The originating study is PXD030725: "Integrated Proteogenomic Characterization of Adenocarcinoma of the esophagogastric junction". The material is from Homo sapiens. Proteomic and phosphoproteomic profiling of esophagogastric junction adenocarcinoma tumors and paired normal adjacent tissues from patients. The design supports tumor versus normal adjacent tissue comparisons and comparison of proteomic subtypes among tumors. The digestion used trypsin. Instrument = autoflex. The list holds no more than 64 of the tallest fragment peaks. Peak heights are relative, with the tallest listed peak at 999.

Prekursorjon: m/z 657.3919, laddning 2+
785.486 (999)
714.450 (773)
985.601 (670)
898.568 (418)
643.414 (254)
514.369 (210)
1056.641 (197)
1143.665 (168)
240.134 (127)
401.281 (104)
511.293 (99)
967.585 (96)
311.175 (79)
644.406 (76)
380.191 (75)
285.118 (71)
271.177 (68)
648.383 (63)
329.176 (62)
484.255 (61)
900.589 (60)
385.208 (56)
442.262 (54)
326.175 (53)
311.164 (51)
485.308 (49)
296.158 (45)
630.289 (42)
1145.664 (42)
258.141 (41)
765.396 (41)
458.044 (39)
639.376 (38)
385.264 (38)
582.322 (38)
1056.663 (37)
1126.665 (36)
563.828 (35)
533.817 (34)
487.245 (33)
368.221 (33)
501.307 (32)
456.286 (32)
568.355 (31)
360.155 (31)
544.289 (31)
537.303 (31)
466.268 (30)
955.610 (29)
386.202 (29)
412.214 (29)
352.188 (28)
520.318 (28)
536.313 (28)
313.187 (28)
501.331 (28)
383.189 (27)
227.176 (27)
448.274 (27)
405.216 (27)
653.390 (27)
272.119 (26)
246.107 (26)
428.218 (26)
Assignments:
785.486 → y7
714.450 → y6
985.601 → y9
898.568 → y8
643.414 → y5
514.369 → y4
1056.641 → y10
1143.665 → y11
240.134 → b3-H2O
401.281 → y3
511.293 → b6-H2O
967.585 → y9-H2O
311.175 → b4-H2O
271.177 → y2-NH3
648.383 → parent-H2O^2
329.176 → b4
385.208 → internal LAAE
258.141 → b3
582.322 → b7-H2O
1126.665 → y11-NH3
563.828 → y11-NH3^2
520.318 → y10-NH3^2
227.176 → internal LL
246.107 → internal SAS
Candidates, best first:
1) GLSASLAAELLLR	0.99
Mods: none
Monoisotopic mass: 1312.7715 Da
Error: -1.7 ppm
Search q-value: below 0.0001
Observed mass: 1312.769 Da
Residues the ladder does not order: G1-L2, L11-R13